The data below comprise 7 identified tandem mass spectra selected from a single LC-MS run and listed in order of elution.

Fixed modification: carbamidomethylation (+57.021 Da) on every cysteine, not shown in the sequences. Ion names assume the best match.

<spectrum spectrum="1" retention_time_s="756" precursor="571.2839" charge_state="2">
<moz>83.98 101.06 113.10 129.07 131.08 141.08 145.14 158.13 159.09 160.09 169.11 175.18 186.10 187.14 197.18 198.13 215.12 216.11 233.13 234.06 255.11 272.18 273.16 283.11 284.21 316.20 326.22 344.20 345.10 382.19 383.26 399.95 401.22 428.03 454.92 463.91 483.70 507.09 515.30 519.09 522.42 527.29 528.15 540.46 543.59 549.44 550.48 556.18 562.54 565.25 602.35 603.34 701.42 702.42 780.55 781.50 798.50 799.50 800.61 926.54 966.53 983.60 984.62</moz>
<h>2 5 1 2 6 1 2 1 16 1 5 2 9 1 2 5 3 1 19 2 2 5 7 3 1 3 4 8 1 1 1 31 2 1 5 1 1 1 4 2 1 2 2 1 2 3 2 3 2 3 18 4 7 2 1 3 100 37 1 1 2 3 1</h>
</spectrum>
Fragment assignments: 131.08: a2, 159.09: b2, 175.18: y1, 198.13: b3-H2O, 272.18: y2, 316.20: a4, 326.22: b4-H2O, 344.20: b4, 399.95: y7++, 515.30: y4, 562.54: p-H2O++, 602.35: y5, 603.34: y5 13C, 701.42: y6, 702.42: y6 13C, 781.50: y7-NH3, 798.50: y7, 799.50: y7 13C, 983.60: y9, 984.62: y9 13C
Rank 1: ASGQPVSDQPR [99%]
Chemical formula: C46H76N16O18; Share of listed intensity explained: 70%; Backbone bonds with an ion: 7 of 10; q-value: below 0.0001

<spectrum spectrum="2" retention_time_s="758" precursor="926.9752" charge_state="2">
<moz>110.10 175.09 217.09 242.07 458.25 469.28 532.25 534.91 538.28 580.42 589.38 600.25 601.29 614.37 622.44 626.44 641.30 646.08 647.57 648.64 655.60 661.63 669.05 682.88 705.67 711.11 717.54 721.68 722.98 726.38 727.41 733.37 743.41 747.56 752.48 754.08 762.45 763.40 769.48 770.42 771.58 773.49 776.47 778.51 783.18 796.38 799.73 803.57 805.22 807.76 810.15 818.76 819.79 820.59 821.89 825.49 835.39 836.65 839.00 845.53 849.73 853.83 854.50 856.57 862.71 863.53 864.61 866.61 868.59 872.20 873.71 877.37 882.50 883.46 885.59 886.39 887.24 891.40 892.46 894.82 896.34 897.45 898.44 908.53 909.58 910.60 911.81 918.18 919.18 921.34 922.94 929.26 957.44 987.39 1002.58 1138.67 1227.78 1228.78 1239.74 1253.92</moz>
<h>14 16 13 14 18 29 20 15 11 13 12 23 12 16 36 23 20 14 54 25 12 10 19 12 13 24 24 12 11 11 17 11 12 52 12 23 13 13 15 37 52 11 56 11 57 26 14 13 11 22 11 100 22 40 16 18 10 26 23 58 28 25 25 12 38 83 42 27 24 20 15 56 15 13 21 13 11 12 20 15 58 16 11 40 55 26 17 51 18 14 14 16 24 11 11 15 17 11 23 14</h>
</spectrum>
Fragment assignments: 110.10: imm. H, 217.09: b2, 600.25: b5, 601.29: b5 13C, 626.44: y6, 747.56: b14++, 763.40: y7, 783.18: b15++, 818.76: y16++ or b16++, 825.49: b8, 896.34: b9, 897.45: b9 13C, 918.18: p-H2O++, 957.44: y9, 1227.78: b12, 1228.78: b12 13C
Rank 1: SEQVRPAGAPPHHEAAAK [99%]
Chemical formula: C79H125N27O25; Share of listed intensity explained: 22%; Backbone bonds with an ion: 8 of 17; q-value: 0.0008

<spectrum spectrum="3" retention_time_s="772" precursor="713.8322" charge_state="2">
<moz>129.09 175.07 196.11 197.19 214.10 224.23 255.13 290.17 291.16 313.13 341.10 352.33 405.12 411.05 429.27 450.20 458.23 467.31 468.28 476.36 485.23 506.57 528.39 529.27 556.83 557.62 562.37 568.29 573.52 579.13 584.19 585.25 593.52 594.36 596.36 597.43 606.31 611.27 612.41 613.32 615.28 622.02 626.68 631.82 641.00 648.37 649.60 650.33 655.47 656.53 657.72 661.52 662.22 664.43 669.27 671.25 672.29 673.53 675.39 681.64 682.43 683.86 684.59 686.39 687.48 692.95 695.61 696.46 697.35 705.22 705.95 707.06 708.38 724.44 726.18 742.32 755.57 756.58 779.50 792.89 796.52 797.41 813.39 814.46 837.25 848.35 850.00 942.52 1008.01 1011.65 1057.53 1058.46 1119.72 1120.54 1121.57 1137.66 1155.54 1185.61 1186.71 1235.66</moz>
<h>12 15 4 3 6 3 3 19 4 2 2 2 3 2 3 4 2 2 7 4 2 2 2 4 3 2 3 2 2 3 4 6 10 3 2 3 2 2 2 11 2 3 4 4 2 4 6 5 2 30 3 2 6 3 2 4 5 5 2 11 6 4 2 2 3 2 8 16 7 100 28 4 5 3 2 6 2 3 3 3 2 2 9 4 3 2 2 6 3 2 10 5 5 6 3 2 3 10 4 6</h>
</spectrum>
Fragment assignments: 175.07: y1, 214.10: a2, 224.23: b2-H2O, 290.17: y2, 352.33: b3-H2O, 405.12: y3, 458.23: y4-H2O, 467.31: b4-H2O, 468.28: b4-NH3, 485.23: b4, 593.52: y10++, 613.32: y5, 705.22: p-H2O++, 742.32: y6, 796.52: b7-H2O, 813.39: y7, 814.46: b7, 942.52: y8, 1057.53: y9, 1058.46: y9 13C, 1120.54: b10-NH3, 1121.57: b10-NH3 13C, 1137.66: b10, 1185.61: y10, 1186.71: y10 13C
Rank 1: QLKDEAEHADDR [99%]
Chemical formula: C57H91N19O24; Share of listed intensity explained: 43%; Backbone bonds with an ion: 9 of 11; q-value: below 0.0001

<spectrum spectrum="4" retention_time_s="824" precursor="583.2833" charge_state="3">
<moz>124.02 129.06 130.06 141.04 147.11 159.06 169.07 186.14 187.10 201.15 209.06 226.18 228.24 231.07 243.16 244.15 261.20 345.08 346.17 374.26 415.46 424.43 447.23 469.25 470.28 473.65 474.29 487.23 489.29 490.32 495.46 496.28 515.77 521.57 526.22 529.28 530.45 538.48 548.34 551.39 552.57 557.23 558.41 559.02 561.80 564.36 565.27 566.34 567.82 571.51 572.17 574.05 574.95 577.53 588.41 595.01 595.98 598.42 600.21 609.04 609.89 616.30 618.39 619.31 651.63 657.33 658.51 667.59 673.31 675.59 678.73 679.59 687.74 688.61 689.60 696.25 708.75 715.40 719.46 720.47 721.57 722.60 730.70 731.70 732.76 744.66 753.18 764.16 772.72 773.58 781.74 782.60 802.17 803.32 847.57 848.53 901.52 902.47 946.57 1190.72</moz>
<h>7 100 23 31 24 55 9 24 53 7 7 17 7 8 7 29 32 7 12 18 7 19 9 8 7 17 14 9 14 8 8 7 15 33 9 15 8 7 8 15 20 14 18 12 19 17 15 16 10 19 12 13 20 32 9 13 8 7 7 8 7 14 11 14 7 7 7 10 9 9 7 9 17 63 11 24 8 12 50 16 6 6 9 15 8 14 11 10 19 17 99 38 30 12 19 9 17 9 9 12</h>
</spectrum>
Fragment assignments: 129.06: y1-H2O, 147.11: y1, 159.06: a2, 169.07: b2-H2O, 187.10: b2, 243.16: y2-H2O, 244.15: b3, 261.20: y2, 374.26: y3, 424.43: y7++, 489.29: y4, 521.57: y14+++, 538.48: y9++, 577.53: p-H2O+++, 618.39: y5, 673.31: b7, 687.74: b13++, 688.61: y12++, 719.46: y6, 720.47: y6 13C, 753.18: y13++, 781.74: y14++, 847.57: y7, 848.53: y7 13C, 901.52: b9, 902.47: b9 13C, 946.57: y8, 1190.72: y10
Rank 1: GEGEGKDEVKTEDINK [99%]
Chemical formula: C71H118N20O31; Share of listed intensity explained: 47%; Backbone bonds with an ion: 13 of 15; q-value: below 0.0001

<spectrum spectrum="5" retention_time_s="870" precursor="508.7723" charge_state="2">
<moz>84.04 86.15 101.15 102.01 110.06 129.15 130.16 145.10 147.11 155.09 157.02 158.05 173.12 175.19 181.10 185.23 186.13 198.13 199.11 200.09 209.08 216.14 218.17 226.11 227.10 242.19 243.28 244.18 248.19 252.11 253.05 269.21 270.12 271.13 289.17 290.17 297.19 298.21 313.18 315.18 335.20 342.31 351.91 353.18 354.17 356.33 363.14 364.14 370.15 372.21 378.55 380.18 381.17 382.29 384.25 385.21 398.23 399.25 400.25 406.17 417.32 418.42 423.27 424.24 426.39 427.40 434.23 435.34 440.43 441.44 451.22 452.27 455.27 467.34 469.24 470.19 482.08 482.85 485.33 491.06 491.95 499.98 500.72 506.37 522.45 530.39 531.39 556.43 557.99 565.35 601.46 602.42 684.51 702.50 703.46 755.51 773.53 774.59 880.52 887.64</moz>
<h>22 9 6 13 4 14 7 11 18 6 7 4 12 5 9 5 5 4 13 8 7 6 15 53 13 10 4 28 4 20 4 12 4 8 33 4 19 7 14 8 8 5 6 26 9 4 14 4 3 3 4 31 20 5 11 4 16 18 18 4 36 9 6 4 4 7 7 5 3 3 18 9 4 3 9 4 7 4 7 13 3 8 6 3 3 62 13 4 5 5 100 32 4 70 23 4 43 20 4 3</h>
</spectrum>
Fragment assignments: 86.15: imm. L/I, 129.15: y1-H2O, 147.11: y1, 216.14: a2, 218.17: y2, 226.11: b2-H2O, 244.18: b2, 289.17: y3, 297.19: b3-H2O, 315.18: b3, 398.23: b4-H2O, 399.25: b4-NH3 or y4-H2O, 400.25: y4-NH3, 417.32: y4, 418.42: y4 13C, 469.24: b5-H2O, 530.39: y5, 531.39: y5 13C, 601.46: y6, 602.42: y6 13C, 684.51: y7-H2O, 702.50: y7, 703.46: y7 13C, 755.51: y8-H2O, 773.53: y8, 774.59: y8 13C, 887.64: y9
Rank 1: ENATAIQAAK [99%]
Chemical formula: C42H73N13O16; Share of listed intensity explained: 55%; Backbone bonds with an ion: 9 of 9; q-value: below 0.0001

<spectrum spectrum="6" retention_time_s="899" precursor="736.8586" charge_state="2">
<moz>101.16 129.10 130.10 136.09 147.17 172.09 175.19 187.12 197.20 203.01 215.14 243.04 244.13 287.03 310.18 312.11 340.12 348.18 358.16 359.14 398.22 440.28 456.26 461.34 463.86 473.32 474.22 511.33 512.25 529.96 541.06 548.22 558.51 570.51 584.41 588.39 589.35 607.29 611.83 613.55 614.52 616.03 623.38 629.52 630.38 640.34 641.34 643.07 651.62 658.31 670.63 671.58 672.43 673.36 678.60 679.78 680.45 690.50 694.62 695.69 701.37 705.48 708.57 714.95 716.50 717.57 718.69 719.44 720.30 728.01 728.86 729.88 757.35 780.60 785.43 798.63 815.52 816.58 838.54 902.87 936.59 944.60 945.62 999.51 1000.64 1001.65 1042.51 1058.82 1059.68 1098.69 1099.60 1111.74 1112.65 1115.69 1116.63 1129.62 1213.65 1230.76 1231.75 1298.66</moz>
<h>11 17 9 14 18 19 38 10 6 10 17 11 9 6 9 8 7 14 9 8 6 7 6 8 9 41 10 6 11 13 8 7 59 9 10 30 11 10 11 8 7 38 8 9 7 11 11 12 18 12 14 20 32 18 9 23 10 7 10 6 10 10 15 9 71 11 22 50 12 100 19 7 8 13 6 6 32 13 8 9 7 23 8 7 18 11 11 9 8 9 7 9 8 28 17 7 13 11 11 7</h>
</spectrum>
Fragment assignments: 172.09: b3, 175.19: y1, 215.14: a4, 243.04: b4, 340.12: b5-H2O, 358.16: b5, 398.22: b6-NH3, 456.26: y4-NH3, 473.32: y4, 474.22: y4 13C, 511.33: b7-H2O, 512.25: b7-NH3, 529.96: y9++, 558.51: y10++, 588.39: y5, 589.35: y5 13C, 616.03: y11++, 640.34: b8-H2O, 651.62: y12++, 658.31: b8, 708.57: y14++, 716.50: y6, 717.57: y6 13C, 728.01: p-H2O++, 757.35: b9, 798.63: y7-NH3, 815.52: y7, 816.58: y7 13C, 944.60: y8, 945.62: y8 13C, 1000.64: b11, 1001.65: b11 13C, 1115.69: y10, 1116.63: y10 13C, 1213.65: y11-NH3, 1230.76: y11, 1298.66: b14
Rank 1: GGGADGNEVKDNAIR [99%]
Chemical formula: C58H97N21O24; Share of listed intensity explained: 52%; Backbone bonds with an ion: 11 of 14; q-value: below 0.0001

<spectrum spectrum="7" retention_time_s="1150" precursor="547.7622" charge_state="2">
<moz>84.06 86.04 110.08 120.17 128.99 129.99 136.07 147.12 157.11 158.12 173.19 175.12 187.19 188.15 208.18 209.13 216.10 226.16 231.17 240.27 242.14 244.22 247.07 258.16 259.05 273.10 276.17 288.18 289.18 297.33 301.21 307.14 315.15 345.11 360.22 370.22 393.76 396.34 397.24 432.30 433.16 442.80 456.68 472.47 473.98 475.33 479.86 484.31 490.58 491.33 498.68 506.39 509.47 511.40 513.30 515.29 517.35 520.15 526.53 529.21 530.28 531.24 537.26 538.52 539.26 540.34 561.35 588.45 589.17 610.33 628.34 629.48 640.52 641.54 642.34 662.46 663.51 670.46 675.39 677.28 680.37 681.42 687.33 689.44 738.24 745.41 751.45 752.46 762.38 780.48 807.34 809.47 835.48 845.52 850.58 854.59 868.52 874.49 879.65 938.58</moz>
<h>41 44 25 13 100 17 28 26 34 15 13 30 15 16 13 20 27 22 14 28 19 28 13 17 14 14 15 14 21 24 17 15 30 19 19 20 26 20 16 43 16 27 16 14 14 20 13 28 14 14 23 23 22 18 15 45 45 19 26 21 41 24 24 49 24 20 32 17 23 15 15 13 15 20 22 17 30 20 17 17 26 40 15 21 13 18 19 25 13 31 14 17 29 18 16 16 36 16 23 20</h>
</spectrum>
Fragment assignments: 86.04: imm. L/I, 157.11: b2, 175.12: y1, 258.16: a3, 288.18: y2, 432.30: y4, 538.52: p-H2O++, 561.35: y5, 662.46: y6, 807.34: b8, 809.47: y7, 938.58: y8
Rank 1: GVEM[Oxidation]TESGLR [99%]
Chemical formula: C43H75N13O18S; Share of listed intensity explained: 15%; Backbone bonds with an ion: 7 of 9; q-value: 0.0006

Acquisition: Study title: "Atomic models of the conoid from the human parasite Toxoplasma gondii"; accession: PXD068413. Material from Toxoplasma gondii was analysed. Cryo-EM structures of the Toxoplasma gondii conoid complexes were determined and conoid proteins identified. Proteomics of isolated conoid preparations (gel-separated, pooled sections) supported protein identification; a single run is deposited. Protein digestion was performed with trypsin. The peptides were measured on Orbitrap Eclipse. The fragment scans are low resolution (about ±0.5 m/z).